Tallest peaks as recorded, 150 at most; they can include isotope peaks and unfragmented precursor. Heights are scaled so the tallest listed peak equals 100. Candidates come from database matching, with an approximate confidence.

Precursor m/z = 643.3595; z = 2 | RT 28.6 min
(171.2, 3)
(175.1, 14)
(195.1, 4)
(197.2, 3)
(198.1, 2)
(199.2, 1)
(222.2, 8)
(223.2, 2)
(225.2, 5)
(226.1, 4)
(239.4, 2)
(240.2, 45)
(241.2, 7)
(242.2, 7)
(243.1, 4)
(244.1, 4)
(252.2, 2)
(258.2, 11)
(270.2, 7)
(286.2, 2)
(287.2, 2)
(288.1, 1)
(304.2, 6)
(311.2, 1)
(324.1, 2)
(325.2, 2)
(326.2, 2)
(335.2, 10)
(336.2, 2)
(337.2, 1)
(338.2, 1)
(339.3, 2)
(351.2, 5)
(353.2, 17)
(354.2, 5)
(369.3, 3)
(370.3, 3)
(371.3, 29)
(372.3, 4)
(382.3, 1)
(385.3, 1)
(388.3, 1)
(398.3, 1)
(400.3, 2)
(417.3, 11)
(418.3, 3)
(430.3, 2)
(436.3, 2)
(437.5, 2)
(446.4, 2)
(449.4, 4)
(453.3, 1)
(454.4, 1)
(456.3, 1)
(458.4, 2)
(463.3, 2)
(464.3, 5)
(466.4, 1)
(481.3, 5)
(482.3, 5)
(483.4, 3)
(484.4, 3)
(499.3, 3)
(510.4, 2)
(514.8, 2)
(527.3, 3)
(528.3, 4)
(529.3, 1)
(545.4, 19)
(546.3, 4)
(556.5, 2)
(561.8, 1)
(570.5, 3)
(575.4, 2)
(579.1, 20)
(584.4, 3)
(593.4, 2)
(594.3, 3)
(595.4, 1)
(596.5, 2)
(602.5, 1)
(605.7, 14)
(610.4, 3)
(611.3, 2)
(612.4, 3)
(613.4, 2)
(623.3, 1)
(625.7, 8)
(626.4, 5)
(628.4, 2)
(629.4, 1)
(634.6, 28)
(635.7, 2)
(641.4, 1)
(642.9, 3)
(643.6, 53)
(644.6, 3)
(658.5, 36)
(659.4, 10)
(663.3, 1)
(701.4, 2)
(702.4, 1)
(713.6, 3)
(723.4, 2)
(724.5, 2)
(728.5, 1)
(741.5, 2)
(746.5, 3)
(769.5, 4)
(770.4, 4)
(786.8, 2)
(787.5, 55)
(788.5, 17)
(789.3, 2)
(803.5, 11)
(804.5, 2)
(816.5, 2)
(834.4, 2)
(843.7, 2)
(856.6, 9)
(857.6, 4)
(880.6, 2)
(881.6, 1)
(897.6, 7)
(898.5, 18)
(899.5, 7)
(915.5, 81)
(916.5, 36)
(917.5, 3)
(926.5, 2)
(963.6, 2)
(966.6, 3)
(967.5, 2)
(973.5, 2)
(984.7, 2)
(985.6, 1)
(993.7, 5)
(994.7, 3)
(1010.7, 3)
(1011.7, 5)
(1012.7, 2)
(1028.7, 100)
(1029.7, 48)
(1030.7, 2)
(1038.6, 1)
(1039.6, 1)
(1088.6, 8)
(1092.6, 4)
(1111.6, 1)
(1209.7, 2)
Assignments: y1 at 175.1 | y2 at 304.2 | y3 at 417.3 | y4 at 545.4 | y5 at 658.5 | y6 at 787.5 | y7 at 915.5 | y8 at 1028.7 | y9++ at 579.1 | b2 at 258.2 | b3 at 371.3 | b4 at 499.3 | b5 at 628.4 | y3-NH3 at 400.3 | y4-H2O at 527.3 | y4-NH3 at 528.3 | y6-H2O at 769.5 | y7-H2O at 897.6 | y7-NH3 at 898.5 | y8-H2O at 1010.7 | y8-NH3 at 1011.7 | b2-H2O at 240.2 | b3-H2O at 353.2 | b4-H2O at 481.3 | b5-H2O at 610.4 | b6-H2O at 723.4 | precursor-H2O++ at 634.6 | b3 isotope at 372.3 | y3 isotope at 418.3 | y4-NH3 isotope at 529.3 | y4 isotope at 546.3 | y5 isotope at 659.4 | y6 isotope at 788.5 | y7-NH3 isotope at 899.5 | y7 isotope at 916.5 | y8-NH3 isotope at 1012.7 | y8 isotope at 1029.7
Call: EKLQELQLER (confident)
PTMs: none
Chemical formula: C55H96N16O19
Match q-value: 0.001

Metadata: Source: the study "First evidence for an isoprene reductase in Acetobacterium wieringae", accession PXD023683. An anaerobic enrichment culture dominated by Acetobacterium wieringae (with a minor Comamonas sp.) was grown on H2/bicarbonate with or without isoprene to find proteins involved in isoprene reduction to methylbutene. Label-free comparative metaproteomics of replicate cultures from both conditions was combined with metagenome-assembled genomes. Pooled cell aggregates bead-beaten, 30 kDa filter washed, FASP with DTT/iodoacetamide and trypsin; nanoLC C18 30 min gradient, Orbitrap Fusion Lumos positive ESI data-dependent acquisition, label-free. Proteins were subjected to digestion with trypsin. Data were collected with HCD fragmentation on Orbitrap Fusion Lumos. Fragments were measured at unit resolution, so match them within 0.5 m/z.